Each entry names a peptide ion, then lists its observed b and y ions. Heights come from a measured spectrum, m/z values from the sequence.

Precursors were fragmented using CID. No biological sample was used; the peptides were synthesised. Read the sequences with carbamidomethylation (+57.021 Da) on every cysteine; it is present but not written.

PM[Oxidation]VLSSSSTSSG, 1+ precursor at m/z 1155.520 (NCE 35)
344.1638 22 b3
351.1510 1 y4
438.1831 7 y5
457.2479 66 b4
525.2151 5 y6
544.2800 80 b5
612.2471 11 y7
631.3120 39 b6
699.2792 73 y8
718.3440 33 b7
805.3760 34 b8
812.3632 69 y9
906.4237 63 b9
911.4316 100 y10
993.4557 72 b10
1058.4670 5 y11
1080.4878 92 b11

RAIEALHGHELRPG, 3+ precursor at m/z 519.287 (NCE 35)
171.1184 2 b3 2+
173.0921 11 y2
228.1455 2 b2
271.1583 2 b5 2+
286.1635 2 y5 2+
327.7003 3 b6 2+
329.1932 11 y3
341.2296 5 b3
354.6930 36 y6 2+
383.2037 59 y7 2+
396.2298 56 b7 2+
424.7405 34 b8 2+
442.2773 79 y4
451.7332 83 y8 2+
470.2722 41 b4
493.2700 29 b9 2+
508.2752 10 y9 2+
541.3093 18 b5
543.7938 31 y10 2+
557.7913 75 b10 2+
571.3198 50 y5
608.3151 3 y11 2+
614.3333 14 b11 2+
654.3933 100 b6
664.8571 16 y12 2+
692.3839 28 b12 2+
700.3757 17 y13 2+
708.3787 44 y6
740.9102 9 b13 2+
765.4002 85 y7
791.4523 38 b7
848.4737 22 b8
902.4591 8 y8

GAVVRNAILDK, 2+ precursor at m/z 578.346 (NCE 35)
228.1343 7 b3
262.1397 37 y2
299.1770 4 b6 2+
334.6956 3 b7 2+
375.2238 42 y3
391.2376 1 b8 2+
415.2481 4 y7 2+
447.7796 5 b9 2+
464.7823 8 y8 2+
483.3038 16 b5
488.3079 13 y4
505.2931 21 b10 2+
514.3166 18 y9 2+
549.8351 36 y10 2+
559.3450 6 y5
597.3467 7 b6
668.3839 20 b7
673.3879 7 y6
781.4679 100 b8
829.4890 7 y7
894.5519 98 b9
928.5574 7 y8
1009.5789 90 b10
1027.6259 14 y9

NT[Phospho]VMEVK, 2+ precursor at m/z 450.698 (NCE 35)
147.1128 34 y1
246.1812 79 y2
253.6358 2 y4 2+
296.0642 40 b2
303.1700 5 y5 2+
375.2238 36 y3
393.6770 94 y6 2+
395.1326 21 b3
506.2643 100 y4
526.1731 24 b4
605.3327 71 y5
655.2157 35 b5
754.2841 38 b6
786.3467 18 y6

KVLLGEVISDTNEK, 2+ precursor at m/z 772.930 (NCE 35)
228.1707 2 b2
276.1554 2 y2
341.2547 8 b3
390.1983 4 y3
426.7813 7 b8 2+
454.3388 17 b4
491.2460 41 y4
511.3603 6 b5
527.8108 1 b10 2+
602.8064 2 y11 2+
606.2729 13 y5
640.4028 18 b6
659.3484 2 y12 2+
693.3050 51 y6
699.8774 2 b13 2+
708.8827 4 y13 2+
739.4713 29 b7
806.3890 47 y7
852.5553 32 b8
905.4575 36 y8
939.5873 8 b9
1034.5000 19 y9
1054.6143 35 b10
1091.5215 100 y10
1155.6620 5 b11
1204.6056 39 y11
1269.7048 5 b12
1317.6897 41 y12
1398.7474 10 b13
1416.7581 15 y13

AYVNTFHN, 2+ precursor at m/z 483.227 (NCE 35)
235.1077 61 b2
270.1197 6 y2
334.1761 25 b3
366.1772 15 y6 2+
417.1881 31 y3
447.7089 8 y7 2+
448.2191 11 b4
518.2358 16 y4
549.2667 8 b5
632.2787 69 y5
696.3351 2 b6
731.3471 100 y6
833.3940 8 b7

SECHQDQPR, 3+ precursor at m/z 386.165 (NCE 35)
217.0819 14 b2
272.1717 11 y2
321.6187 7 b5 2+
377.1125 32 b3
379.1321 14 b6 2+
400.2303 7 y3
443.1614 4 b7 2+
470.7063 100 y7 2+
515.2573 4 y4
535.2276 7 y8 2+

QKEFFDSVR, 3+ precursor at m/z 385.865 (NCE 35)
175.1190 13 y1
238.6268 13 y4 2+
274.1874 13 y2
312.1610 20 y5 2+
340.6738 40 b5 2+
361.2194 60 y3
398.1872 13 b6 2+
476.2463 100 y4
514.2640 7 y8 2+

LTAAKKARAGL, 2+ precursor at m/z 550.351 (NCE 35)
215.1390 4 b2
244.1530 5 y5 2+
286.1761 5 b3
357.2133 12 b4
372.2480 9 y7 2+
407.7665 20 y8 2+
416.2616 12 y4
420.7743 12 b8 2+
443.2851 100 y9 2+
456.2929 11 b9 2+
485.3082 32 b5
487.2987 48 y5
493.8089 85 y10 2+
613.4032 7 b6
615.3937 78 y6
684.4403 6 b7
743.4886 40 y7
814.5258 16 y8
840.5414 3 b8
885.5629 15 y9
968.6000 2 b10
986.6105 2 y10

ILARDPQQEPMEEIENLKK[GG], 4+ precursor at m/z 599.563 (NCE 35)
227.1754 5 b2
227.6604 1 b4 2+
261.1557 2 y1
373.2138 1 y5 2+
389.2507 4 y2
397.7296 2 b7 2+
429.7558 3 y6 2+
448.8991 1 y10 3+
454.3136 1 b4
461.7589 3 b8 2+
494.2771 1 y7 2+
502.3347 2 y3
526.2802 4 b9 2+
558.7984 1 y8 2+
569.3406 6 b5
574.8066 3 b10 2+
577.2857 2 y13 3+
609.6366 3 y14 3+
616.3777 5 y4
640.3268 2 b11 2+
647.9789 1 y15 3+
672.8450 8 y10 2+
700.0126 3 y16 3+
704.8481 12 b12 2+
712.3649 3 b18 3+
723.6917 100 y17 3+
737.3663 4 y11 2+
745.4203 6 y5
761.3864 15 y18 3+
769.3694 11 b13 2+
794.4519 3 b7
801.3956 5 y12 2+
825.9114 5 b14 2+
858.5043 2 y6
890.4327 1 b15 2+
913.9513 2 y14 2+
987.5469 1 y7
1051.5531 1 b9

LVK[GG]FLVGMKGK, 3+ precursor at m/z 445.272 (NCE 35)
204.1343 2 y2
213.1598 8 b2
260.6492 13 y5 2+
301.6867 2 b4 2+
310.1834 16 y6 2+
332.2292 3 y3
358.2287 5 b5 2+
366.7255 4 y7 2+
407.7629 7 b6 2+
436.2737 6 b7 2+
455.2976 3 b3
463.2697 7 y4
501.7939 4 b8 2+
520.2912 62 y5
561.3286 100 y9 2+
594.3521 2 b10 2+
602.3660 47 b4
610.8629 29 y10 2+
619.3596 20 y6
715.4501 26 b5
732.4437 2 y7
814.5186 3 b6

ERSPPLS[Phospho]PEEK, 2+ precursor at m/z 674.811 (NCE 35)
276.1554 20 y2
284.1479 2 b5 2+
286.1510 14 b2
373.1830 22 b3
391.6702 2 y6 2+
405.1980 4 y3
424.1891 2 b7 2+
440.1966 4 y7 2+
470.2358 5 b4
472.7155 3 b8 2+
488.7230 5 y8 2+
502.2508 100 y4
532.2390 5 y9 2+
537.2368 5 b9 2+
567.2885 15 b5
601.7581 9 b10 2+
610.2896 17 y10 2+
680.3726 5 b6
782.3332 2 y6
847.3710 3 b7
879.3859 6 y7
976.4387 41 y8
1063.4707 11 y9
1073.4663 6 b9
1202.5089 11 b10

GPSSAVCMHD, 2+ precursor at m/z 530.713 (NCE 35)
155.0815 2 b2
242.1135 11 b3
271.1037 12 y2
329.1456 6 b4
331.1253 2 y5 2+
366.6438 2 y6 2+
400.1827 19 b5
402.1442 12 y3
410.1598 2 y7 2+
453.6758 8 y8 2+
464.1942 24 b9 2+
499.2511 25 b6
502.2022 16 y9 2+
562.1748 69 y4
659.2817 8 b7
661.2432 100 y5
732.2803 41 y6
790.3222 5 b8
819.3124 39 y7
906.3444 31 y8
927.3812 3 b9